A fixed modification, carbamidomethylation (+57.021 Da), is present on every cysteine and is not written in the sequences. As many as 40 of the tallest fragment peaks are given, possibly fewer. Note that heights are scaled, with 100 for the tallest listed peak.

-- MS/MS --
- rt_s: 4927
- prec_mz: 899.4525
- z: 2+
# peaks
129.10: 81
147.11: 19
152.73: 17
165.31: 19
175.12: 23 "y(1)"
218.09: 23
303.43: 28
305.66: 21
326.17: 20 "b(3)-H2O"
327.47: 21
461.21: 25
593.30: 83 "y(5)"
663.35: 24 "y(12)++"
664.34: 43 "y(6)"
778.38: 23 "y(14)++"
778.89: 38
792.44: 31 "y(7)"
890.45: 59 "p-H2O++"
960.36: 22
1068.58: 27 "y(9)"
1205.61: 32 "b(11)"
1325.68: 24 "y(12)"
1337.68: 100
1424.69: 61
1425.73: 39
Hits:
1) ELTEGAEYLKAPSFSR (prob. 90%)
Theoretical neutral mass: 1796.8945 Da
Bonds covered: 7 of 15
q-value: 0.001
Protein: Hydrolase (BATR1942_12915, A0ABM5LZZ2)
Protein's organism: Bacillus atrophaeus
Precursor neutral mass: 1796.890 Da
Residues the ladder does not order: E1-L2, T3-E4, G5-E7, Y8-L9, P12-S15

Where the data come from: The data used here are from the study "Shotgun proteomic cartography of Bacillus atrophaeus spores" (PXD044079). In terms of species, the sample is from Bacillus atrophaeus ATCC 9372. The sample: strain: ATCC 9372; material: spores; extract: SDS-PAGE single band, trypsin digest. Proteins were proteolysed with trypsin. Spectra from Q Exactive HF.